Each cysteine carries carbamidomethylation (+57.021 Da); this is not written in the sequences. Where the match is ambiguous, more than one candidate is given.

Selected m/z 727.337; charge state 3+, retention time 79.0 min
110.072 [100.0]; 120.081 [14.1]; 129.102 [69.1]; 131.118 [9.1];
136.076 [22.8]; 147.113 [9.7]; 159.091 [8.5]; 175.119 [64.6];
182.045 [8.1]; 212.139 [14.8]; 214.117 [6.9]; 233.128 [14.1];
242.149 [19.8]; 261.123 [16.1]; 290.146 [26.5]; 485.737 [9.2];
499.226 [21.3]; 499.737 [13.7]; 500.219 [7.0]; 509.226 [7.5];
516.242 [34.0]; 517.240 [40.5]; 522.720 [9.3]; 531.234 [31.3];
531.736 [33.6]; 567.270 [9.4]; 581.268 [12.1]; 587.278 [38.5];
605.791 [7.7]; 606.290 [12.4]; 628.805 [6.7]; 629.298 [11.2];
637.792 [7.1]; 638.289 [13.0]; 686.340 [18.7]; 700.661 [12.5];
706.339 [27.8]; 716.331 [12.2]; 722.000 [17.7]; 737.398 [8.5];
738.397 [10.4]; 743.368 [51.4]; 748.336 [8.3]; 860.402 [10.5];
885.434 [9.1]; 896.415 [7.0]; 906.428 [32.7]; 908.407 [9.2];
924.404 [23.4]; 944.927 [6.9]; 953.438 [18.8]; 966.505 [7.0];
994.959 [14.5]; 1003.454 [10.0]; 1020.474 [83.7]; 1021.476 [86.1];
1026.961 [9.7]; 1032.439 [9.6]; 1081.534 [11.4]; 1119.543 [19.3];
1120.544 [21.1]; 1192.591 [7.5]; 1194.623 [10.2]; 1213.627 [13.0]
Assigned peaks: 110.072 (imm H) | 1021.476 (y9 13C) | 1020.474 (y9) | 175.119 (y1) | 743.368 (y7) | 587.278 (y5) | 516.242 (y4) | 531.736 (b8(2+) 13C) | 906.428 (y8) | 531.234 (b8(2+)) | 290.146 (y2) | 924.404 (b7) | 136.076 (imm Y) | 1120.544 (y10 13C) | 1119.543 (y10) | 686.340 (y6) | 212.139 (b2-CH4SO) | 120.081 (imm F) | 860.402 (b7-CH4SO) | 1003.454 (b17(2+)) | 522.720 (b8-NH3(2+)) | 159.091 (imm W) | 637.792 (b10(2+)) | 214.117 (int. VN) | 628.805 (y11(2+))
Best candidate: KM[+15.9949]NSWFNHVNYGVAPEDR
Estimated confidence: very high
Modified residues: oxidation on M2 | Intensity explained: 59% | Bond coverage: 10 of 17 | Source protein: Flavin-containing monooxygenase 1 (Fmo1, P50285) | Organism: Mus musculus | Observed mass: 2178.989 Da

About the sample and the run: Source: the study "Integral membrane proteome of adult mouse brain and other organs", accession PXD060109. Sample source (organism): Mus musculus. Sample details: genotype: wild type; material: lung; extract: integral membrane fraction (carbonate-extracted); time: adult. Proteins were subjected to digestion with trypsin.